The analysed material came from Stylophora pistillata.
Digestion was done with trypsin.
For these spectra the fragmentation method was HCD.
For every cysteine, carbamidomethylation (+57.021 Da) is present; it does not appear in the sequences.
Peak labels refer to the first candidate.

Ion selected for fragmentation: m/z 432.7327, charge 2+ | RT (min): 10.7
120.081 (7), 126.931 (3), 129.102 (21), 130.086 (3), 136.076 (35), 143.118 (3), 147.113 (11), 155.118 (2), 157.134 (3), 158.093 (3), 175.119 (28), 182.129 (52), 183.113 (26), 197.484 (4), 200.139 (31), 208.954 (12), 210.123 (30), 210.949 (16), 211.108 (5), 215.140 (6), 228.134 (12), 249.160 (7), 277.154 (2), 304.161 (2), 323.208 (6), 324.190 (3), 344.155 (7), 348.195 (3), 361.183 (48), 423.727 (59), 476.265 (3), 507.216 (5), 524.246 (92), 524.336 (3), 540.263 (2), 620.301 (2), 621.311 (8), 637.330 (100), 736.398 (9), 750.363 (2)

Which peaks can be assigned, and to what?
136.076 is immonium Y, 158.093 is y1-NH3, 175.119 is y1, 200.139 is a2, 210.123 is b2-H2O, 211.108 is b2-NH3, 228.134 is b2, 249.160 is int IY-CO, 277.154 is int IY, 304.161 is y2, 323.208 is b3-H2O, 324.190 is b3-NH3, 344.155 is y3-NH3, 361.183 is y3, 423.727 is precursor-H2O^2, 507.216 is y4-NH3, 524.246 is y4, 620.301 is y5-NH3, 637.330 is y5, 736.398 is y6

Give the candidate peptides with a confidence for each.
QVIYGER
Match probability: 0.99